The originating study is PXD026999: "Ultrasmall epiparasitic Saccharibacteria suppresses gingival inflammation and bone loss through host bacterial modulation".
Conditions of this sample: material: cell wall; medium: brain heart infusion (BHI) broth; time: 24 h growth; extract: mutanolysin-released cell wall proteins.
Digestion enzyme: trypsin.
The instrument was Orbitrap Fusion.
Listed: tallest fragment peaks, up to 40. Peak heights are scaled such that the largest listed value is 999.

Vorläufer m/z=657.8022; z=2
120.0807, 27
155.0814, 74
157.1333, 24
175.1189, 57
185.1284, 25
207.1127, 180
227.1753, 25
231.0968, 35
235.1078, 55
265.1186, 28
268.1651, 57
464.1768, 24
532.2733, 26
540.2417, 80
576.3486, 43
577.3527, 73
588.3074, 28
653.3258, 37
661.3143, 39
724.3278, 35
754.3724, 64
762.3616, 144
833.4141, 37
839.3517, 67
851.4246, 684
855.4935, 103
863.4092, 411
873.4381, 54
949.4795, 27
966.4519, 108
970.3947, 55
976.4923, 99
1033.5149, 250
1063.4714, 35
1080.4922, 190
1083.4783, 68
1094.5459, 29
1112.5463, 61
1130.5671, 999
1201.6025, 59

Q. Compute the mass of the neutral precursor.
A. 1313.590 Da, where the mass equals 2 times (m/z − 1.00728).

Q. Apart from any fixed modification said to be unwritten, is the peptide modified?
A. No.

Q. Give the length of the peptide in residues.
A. The peptide has 11 residues.

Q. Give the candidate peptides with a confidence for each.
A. SFNDPTLSYDR, almost certain

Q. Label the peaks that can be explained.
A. {"F immonium": 120.0807, "y1": 175.1189, "a2": 207.1127, "b2": 235.1078, "b4": 464.1768, "y4": 540.2417, "y5": 653.3258, "y6": 754.3724, "y7-H2O": 833.4141, "y7": 851.4246, "y8": 966.4519, "y9-NH3": 1063.4714, "y9": 1080.4922}

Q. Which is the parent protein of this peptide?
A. Phosphoribosyl-ATP diphosphatase (APY09_07575, A0A0V8RQT3), residues 34 to 44.

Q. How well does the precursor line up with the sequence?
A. The deviation from the calculated m/z of 657.8017 is +0.8 ppm.

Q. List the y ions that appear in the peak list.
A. y1, y4, y5, y6, y7, y8 and y9.

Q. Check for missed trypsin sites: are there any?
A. No, none.